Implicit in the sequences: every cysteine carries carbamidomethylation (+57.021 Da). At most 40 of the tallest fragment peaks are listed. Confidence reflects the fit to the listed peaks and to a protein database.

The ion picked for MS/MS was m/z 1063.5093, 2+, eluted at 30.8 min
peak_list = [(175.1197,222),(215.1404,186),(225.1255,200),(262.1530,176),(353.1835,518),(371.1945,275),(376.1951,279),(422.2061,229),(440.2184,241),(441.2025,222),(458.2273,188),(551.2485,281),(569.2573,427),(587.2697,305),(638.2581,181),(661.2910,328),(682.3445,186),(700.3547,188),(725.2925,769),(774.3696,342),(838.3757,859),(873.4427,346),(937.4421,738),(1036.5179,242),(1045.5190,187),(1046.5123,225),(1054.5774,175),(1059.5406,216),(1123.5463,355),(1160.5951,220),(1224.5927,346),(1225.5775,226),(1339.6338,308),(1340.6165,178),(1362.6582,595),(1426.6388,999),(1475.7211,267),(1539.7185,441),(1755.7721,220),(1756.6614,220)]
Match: ELQSQ[Deamidated]ISDTSVVLSM[Oxidation]DNSR
Certainty: very high, 99%
Could also be: none
Elemental formula: C85H144N24O37S
Monoisotopic mass: 2124.9845 Da
Error: +9.2 ppm
Intensity explained: 70%
Bonds covered: 15 of 18
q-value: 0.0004
Observed mass: 2125.004 Da
Assignments:
y1	175.1197
a2	215.1404
b2-H2O	225.1255
y2	262.1530
b3-H2O	353.1835
b3	371.1945
y3	376.1951
b4-H2O	440.2184
b4-NH3	441.2025
b4	458.2273
b5-H2O	569.2573
b5	587.2697
y5	638.2581
y6-CH4SO	661.2910
b6-H2O	682.3445
b6	700.3547
y6	725.2925
y7	838.3757
y8-CH4SO	873.4427
y8	937.4421
y9	1036.5179
y10-CH4SO	1059.5406
y10	1123.5463
y11-CH4SO	1160.5951
y11	1224.5927
y12	1339.6338
y13-CH4SO	1362.6582

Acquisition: Material from Homo sapiens was analysed. The peptides come from proteins digested with trypsin. For these measurements the instrument was Q Exactive HF and fragmentation was done by HCD.